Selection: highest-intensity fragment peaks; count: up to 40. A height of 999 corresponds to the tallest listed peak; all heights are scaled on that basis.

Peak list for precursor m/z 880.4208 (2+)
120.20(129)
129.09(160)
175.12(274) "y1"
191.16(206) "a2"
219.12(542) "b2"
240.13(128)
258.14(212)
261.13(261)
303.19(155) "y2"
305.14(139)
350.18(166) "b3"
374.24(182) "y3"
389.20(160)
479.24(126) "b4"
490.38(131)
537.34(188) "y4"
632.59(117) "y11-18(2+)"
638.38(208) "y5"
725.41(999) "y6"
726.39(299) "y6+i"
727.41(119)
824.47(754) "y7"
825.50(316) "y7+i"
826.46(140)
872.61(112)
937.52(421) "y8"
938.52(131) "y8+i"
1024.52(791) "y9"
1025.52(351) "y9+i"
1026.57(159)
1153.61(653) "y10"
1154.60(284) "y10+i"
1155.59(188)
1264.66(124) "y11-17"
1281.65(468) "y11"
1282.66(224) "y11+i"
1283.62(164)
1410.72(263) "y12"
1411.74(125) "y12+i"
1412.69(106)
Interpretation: FAMEQESLVSTYAQR [99%]
Chemical formula: C76H118N20O26S
Error: +1.3 ppm
Intensity explained: 78%
Cleavages seen: 13 of 14
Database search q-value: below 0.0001
From protein: A-kinase anchor protein SPHKAP (Sphkap, Q6NSW3)
Position in protein: 515-529
Organism: Mus musculus

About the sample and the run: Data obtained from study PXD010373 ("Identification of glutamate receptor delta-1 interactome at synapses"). Sample: Mus musculus. The sample: strain: Swiss; material: brain synaptic membrane fraction; time: postnatal day 15; extract: immunoprecipitation, on-bead tryptic digest. Peptides were produced with trypsin as the protease. MS/MS on Orbitrap Fusion Lumos, fragmentation by HCD. MS2 resolution: low (0.5 m/z tolerance).